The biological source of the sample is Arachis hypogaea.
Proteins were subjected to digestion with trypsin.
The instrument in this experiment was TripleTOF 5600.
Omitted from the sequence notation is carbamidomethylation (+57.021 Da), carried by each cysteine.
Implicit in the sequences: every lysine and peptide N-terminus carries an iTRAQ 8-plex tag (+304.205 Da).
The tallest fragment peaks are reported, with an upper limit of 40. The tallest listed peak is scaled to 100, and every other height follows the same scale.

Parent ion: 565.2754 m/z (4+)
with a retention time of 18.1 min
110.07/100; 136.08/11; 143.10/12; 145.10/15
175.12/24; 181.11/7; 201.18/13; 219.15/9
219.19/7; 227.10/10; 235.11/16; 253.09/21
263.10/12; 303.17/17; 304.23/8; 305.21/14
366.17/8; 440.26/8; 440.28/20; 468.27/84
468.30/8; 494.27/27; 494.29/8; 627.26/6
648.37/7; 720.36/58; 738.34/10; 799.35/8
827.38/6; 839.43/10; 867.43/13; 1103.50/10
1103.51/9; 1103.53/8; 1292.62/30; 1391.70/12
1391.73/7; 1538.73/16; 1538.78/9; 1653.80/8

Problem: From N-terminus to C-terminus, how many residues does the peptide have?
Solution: 16 residues in total.

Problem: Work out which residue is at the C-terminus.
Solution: R, that is, arginine.

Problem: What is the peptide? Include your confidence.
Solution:
1. YHDFVTAPEREDFTAR (prob. 99%)

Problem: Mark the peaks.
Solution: 110.07 [Imm-H]; 468.27 [b_1]; 720.36 [b_3]; 1292.62 [y_11]; 494.27 [y_4]; 175.12 [y_1]; 253.09 [int(HD)]; 440.28 [a_1]; 303.17 [b_2²⁺]; 235.11 [int(DF-CO)]; 305.21 [whole tag]; 867.43 [b_4]; 1391.70 [y_12]; 263.10 [int(DF)]; 136.08 [Imm-Y]; 227.10 [int(PE)]; 839.43 [a_4]; 738.34 [y_6]; 1538.78 [y_13]; 1103.51 [y_9-NH3]; 1653.80 [y_14]; 827.38 [y_14²⁺]